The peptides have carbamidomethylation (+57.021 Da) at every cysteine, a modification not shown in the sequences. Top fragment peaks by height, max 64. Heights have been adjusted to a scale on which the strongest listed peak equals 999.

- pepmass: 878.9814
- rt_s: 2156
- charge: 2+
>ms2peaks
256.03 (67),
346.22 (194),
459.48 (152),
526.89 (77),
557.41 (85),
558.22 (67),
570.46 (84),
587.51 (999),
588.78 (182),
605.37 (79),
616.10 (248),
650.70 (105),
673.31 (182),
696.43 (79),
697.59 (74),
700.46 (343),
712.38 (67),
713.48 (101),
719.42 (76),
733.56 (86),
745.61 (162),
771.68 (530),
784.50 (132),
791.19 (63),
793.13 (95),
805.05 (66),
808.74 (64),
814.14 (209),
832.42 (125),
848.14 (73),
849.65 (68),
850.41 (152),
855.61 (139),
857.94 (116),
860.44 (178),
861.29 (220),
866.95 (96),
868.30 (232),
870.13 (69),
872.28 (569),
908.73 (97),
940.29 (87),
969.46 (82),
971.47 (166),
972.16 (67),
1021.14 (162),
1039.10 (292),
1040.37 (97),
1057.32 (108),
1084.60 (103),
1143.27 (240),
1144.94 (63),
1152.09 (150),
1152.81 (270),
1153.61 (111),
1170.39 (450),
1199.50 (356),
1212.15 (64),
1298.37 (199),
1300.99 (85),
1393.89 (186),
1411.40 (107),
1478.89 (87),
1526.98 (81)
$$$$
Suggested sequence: TLNQTDLVTAIQINGR
Est. probability: 99%
PTMs: none; Formula: C74H129N23O26; Backbone bonds with an ion: 9 of 15; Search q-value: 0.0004; Source protein: Endo-1,4-beta-xylanase A (xynA1_11, A0A136WAY2); Residues: 549-564; Taxon: Anaerotignum neopropionicum; Observed mass: 1755.948 Da; Specificity: one end was not made by the enzyme; Residues the ladder does not order: T1-T5, N14-R16
Annotated peaks: 346.22 y3, 459.48 y4, 587.51 y5, 700.46 y6, 771.68 y7, 872.28 y8, 971.47 y9, 1084.60 y10, 1199.50 y11, 673.31 b6, 1057.32 b10, 1170.39 b11, 868.30 b8-NH3, 969.46 b9-NH3, 1040.37 b10-NH3, 1393.89 b13-H2O, 870.13 precursor-H2O²⁺

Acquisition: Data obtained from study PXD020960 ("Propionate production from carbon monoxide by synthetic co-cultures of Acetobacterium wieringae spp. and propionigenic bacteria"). The study covers Acetobacterium wieringae and Anaerotignum neopropionicum DSM 3847. enzyme=trypsin. The peptide ions were fragmented by CID; the mass spectrometer was LTQ Orbitrap. Expect fragment mass errors of up to 0.5 m/z.